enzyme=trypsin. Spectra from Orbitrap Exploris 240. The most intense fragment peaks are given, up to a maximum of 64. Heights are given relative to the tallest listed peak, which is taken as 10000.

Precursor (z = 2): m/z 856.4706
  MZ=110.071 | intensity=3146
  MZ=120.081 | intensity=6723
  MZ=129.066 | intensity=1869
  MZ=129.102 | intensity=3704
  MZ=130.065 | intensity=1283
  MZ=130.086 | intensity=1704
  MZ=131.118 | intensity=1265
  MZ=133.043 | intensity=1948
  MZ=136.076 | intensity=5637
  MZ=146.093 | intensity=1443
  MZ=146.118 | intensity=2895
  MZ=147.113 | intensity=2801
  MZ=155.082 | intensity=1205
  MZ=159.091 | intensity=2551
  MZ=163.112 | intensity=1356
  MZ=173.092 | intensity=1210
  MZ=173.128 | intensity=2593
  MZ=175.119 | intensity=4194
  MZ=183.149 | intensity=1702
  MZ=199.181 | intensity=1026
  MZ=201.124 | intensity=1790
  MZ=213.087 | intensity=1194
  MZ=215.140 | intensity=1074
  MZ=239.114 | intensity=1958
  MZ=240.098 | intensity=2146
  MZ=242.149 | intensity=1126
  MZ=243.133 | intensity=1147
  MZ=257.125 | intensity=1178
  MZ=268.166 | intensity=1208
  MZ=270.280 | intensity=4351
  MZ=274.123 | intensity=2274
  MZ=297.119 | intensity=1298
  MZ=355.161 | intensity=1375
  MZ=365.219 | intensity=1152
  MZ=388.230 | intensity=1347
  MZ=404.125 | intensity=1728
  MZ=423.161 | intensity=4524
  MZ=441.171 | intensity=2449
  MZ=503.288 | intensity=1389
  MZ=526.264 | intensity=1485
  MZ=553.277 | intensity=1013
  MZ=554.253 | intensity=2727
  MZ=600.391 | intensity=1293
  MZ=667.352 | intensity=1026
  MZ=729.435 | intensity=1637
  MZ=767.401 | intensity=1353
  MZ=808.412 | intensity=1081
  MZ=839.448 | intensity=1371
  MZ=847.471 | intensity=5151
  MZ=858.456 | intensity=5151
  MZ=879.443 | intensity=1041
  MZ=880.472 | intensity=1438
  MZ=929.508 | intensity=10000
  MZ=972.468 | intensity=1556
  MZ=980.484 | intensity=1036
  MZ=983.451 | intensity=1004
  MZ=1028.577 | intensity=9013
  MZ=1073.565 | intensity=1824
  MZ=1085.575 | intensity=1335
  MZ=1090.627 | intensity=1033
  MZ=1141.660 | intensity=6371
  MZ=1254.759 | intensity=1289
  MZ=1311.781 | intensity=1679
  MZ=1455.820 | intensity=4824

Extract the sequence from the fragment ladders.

Taking the precursor at m/z 856.4706 with its charge of 2+, we get a neutral mass of 1710.927 Da.

The y ions, taken from the C-terminus, build up from water plus a proton (19.018):
y1 175.119: +156.101 = R
y(n) 388.230: +213.111 = a gap (could be G + R, or N + V, in either order)
y(n) 600.391: +212.161 = a gap (could be L/I + V, in either order)
y(n) 729.435: +129.044 = E
y(n) 929.508: +200.073 = a gap (could be A + E, in either order)
y(n) 1028.577: +99.069 = V
y(n) 1141.660: +113.083 = L/I
y(n) 1254.759: +113.099 = L/I
y(n) 1311.781: +57.022 = G
y(n) 1455.820: +144.039 = a gap (could be G + S, in either order)
Subtracting the last y ion from MH+: 256.11 = maybe Q + Q

What the steps support is [256.11][144.039]GLLV[200.073]E[212.161][213.111]R; they leave the rest open. Any L could be I.

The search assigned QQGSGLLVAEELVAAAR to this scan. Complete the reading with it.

QQ weighs 256.117, for the gap of 256.11.
GS weighs 144.053, for the gap of 144.039.
AE weighs 200.080, for the gap of 200.073.
LV weighs 212.152, for the gap of 212.161.
AAA weighs 213.111, for the gap of 213.111.
The peptide's calculated mass is 1710.926 Da.

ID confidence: high, 99%
Peaks accounted for:
- y1, 175.119
- internal-EL-CO, 215.140
- b2-H2O, 239.114
- b2-NH3, 240.098
- internal-VAA, 242.149
- internal-EL, 243.133
- b2, 257.125
- b3-NH3, 297.119
- y4, 388.230
- b5-NH3, 441.171
- b6-H2O, 553.277
- b6-NH3, 554.253
- y6, 600.391
- b7-NH3, 667.352
- y7, 729.435
- precursor-H2O²⁺, 847.471
- y8, 858.456
- y9, 929.508
- y10, 1028.577
- y11, 1141.660
- y12, 1254.759
- y13, 1311.781
- y15, 1455.820